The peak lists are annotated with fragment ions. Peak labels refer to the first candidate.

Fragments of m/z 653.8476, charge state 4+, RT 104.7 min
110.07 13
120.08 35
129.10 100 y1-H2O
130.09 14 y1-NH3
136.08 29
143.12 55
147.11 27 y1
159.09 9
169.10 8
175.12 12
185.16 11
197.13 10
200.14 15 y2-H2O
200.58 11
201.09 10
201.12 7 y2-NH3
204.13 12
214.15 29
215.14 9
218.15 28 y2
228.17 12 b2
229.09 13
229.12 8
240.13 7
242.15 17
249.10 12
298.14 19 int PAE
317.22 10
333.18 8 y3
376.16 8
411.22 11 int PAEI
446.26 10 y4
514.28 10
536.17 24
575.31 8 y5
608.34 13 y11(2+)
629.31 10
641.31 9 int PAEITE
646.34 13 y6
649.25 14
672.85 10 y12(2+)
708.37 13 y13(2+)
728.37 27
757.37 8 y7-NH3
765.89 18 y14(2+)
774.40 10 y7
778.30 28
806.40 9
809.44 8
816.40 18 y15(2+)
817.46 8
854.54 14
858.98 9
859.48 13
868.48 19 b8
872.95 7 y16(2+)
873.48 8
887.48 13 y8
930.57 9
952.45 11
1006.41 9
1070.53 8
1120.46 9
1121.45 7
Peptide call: VKPAEITELTDAEAEKLQAELDAK
P(correct): 0.99
Modified residues: none | Formula: C113H190N28O42 | Monoisotopic mass: 2611.3592 Da | Mass error: +0.8 ppm | Protein match: Nuclear migration protein nudC (GEV33_010915, A0A8J6HCH7) | Location: 98-121 | Taxon: Tenebrio molitor

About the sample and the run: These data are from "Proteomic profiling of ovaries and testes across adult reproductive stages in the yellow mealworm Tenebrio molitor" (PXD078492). The material is from Tenebrio molitor. Digestion protease: trypsin. The measurements used Q Exactive HF as the mass spectrometer and HCD for fragmentation.